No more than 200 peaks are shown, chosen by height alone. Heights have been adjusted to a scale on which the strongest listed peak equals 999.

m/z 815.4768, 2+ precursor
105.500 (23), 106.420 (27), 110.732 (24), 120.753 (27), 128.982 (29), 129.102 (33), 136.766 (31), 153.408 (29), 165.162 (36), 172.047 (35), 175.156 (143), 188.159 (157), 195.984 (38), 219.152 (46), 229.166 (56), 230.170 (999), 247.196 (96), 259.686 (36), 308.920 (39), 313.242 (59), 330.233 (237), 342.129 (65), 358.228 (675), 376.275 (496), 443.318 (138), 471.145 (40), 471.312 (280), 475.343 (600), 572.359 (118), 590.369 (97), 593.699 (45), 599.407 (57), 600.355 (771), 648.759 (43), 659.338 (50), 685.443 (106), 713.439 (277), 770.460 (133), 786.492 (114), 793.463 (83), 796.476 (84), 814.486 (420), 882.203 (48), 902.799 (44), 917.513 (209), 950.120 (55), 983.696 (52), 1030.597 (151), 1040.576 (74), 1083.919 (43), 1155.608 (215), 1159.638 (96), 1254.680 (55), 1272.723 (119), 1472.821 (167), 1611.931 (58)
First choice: [TMT6plex]-QIELTPEDVK[TMT6plex]
Conf.: 0.99
Close rivals: none
PTMs: a TMT 6/10/11-plex tag on the N-terminus and a TMT 6/10/11-plex tag on K10
Formula: C67[13C]8H126N14[15N]2O23
Theoretical neutral mass: 1628.9391 Da
Explained intensity: 71%
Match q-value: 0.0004
Protein: Nitric oxide-associated protein 1 (Noa1, Q9JJG9)
Organism: Mus musculus
Observed mass: 1628.939 Da
Stretches of unproven order: T5-E7
Fragment ions: 376.275 -> y1; 475.343 -> y2; 590.369 -> y3; 917.513 -> y6; 1030.597 -> y7; 1159.638 -> y8; 1272.723 -> y9; 358.228 -> b1; 471.312 -> b2; 600.355 -> b3; 713.439 -> b4; 1040.576 -> b7; 1155.608 -> b8; 1254.680 -> b9; 796.476 -> b5-H2O; 330.233 -> a1; 443.318 -> a2; 572.359 -> a3; 685.443 -> a4; 342.129 -> int PED; 230.170 -> intact tag

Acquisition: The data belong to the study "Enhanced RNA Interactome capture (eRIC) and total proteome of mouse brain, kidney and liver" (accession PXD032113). Derived from Mus musculus. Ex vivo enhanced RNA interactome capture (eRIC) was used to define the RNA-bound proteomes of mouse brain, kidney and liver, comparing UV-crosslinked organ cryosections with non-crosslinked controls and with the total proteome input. Conditions of this sample: strain: C57BL/6J; genotype: wild type. Digestion enzyme: trypsin. Mass spectrometer: Orbitrap Fusion Lumos.